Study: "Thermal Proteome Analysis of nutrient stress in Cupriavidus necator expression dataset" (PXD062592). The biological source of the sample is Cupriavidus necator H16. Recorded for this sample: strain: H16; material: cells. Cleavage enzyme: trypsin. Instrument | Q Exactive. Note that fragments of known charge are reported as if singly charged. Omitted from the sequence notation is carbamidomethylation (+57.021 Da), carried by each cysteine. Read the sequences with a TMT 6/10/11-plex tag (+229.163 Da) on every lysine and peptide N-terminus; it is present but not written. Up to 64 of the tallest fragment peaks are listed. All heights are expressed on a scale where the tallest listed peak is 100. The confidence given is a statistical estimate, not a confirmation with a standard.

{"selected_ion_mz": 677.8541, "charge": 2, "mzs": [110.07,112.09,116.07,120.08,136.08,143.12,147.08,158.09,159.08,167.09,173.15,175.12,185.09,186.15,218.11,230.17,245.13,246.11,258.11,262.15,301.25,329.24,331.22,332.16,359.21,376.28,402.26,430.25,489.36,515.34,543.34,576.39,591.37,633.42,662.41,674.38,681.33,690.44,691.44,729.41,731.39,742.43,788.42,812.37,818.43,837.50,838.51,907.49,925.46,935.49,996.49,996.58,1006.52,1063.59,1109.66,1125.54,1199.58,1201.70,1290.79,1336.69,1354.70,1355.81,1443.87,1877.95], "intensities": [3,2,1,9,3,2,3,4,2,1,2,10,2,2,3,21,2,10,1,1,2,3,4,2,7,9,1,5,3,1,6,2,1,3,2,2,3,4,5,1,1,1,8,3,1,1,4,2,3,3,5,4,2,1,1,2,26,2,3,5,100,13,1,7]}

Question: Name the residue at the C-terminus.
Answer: R, arginine.

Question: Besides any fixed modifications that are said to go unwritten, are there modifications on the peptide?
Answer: No, none to report.

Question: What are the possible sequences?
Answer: EALMGGFASSR (prob. 0.99)

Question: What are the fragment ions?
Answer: 112.09 (imm. R-17); 120.08 (imm. F); 158.09 (y1-17); 175.12 (y1); 230.17 (whole tag); 245.13 (y2-17); 246.11 (int ASS); 262.15 (y2); 331.22 (a1); 332.16 (y3-17); 359.21 (b1); 402.26 (a2); 430.25 (b2); 515.34 (a3); 543.34 (b3); 674.38 (b4); 681.33 (y7); 731.39 (b5); 788.42 (b6); 812.37 (y8); 907.49 (a7); 925.46 (y9); 935.49 (b7); 996.49 (y10); 1006.52 (b8); 1354.70 (precursor)

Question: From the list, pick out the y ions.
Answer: y1, y2, y7, y8, y9 and y10.

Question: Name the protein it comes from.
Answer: 2-hydroxy-3-oxopropionate reductase (H16_B0941, Q0K2P2), residues 206 to 216.

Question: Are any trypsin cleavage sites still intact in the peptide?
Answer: No.

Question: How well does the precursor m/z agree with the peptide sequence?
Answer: The calculated m/z equals 677.8530; accordingly, the error equals +1.7 ppm.